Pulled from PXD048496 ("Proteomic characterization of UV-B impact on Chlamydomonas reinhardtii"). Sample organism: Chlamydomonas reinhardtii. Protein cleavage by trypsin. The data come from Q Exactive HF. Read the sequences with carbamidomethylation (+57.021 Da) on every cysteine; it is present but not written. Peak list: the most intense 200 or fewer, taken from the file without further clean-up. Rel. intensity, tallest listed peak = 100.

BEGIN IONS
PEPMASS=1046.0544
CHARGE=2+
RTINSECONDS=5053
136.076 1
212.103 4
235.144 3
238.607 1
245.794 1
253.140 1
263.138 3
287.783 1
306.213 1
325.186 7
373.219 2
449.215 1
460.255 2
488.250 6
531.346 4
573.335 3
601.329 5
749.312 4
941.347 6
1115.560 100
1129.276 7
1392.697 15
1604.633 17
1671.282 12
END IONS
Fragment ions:
531.346 y5
1115.560 y11
263.138 b2 +VY
235.144 a2
212.103 int. PN
325.186 int. LPN
488.250 int. YLPN
136.076 imm(Y)
Peptide call: VYLPNIYIPEGEGDALSLK
Match confidence: 0.60